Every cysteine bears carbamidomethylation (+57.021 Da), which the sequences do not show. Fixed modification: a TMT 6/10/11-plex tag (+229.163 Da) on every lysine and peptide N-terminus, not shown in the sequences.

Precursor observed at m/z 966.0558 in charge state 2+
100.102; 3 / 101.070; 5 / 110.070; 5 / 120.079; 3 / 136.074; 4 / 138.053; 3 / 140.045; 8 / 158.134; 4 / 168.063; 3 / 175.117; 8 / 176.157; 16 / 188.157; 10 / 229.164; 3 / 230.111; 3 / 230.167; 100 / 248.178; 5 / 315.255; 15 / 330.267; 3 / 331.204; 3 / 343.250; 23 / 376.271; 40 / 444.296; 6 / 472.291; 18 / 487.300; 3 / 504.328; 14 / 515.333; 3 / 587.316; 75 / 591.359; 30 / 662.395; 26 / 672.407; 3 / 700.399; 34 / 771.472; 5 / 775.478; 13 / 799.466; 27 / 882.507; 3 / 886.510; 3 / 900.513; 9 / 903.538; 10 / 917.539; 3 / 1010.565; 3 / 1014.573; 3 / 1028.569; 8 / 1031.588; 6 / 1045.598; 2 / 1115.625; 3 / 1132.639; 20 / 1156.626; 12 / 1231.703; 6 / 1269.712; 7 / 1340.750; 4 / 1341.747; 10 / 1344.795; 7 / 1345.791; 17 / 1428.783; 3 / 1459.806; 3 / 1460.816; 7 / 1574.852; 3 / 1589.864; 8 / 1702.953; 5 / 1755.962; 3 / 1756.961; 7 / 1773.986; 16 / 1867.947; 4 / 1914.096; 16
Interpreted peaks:
376.271  y1
504.328  y2
591.359  y3
662.395  y4
775.478  y5
903.538  y6
1031.588  y7
1132.639  y8
1231.703  y9
1344.795  y10
1459.806  y11
343.250  b1
472.291  b2
587.316  b3
700.399  b4
799.466  b5
900.513  b6
1028.569  b7
1156.626  b8
1269.712  b9
1340.750  b10
487.300  y2-NH3
886.510  y6-NH3
1014.573  y7-NH3
882.507  b6-H2O
1010.565  b7-H2O
315.255  a1
444.296  a2
672.407  a4
771.472  a5
230.111  internal TQ
101.070  immonium Q
230.167  whole tag
Ranked matches:
1. LEDLVTQQLASQK: 99%
Modifications: only the fixed ones; Formula: C79[13C]8H149N19[15N]2O27; Intensity explained: 74%; Protein match: Uncharacterized protein (NEMVEDRAFT_v1g211304, A7SF37); Residues: 2800-2812; Order not fixed by the main ion series: none

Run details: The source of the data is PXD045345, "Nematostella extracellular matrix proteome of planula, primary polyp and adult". Sample: Nematostella vectensis. Experimental condition: material: decellularized mesoglea (extracellular matrix). Digestion: trypsin. Data acquired on Q Exactive.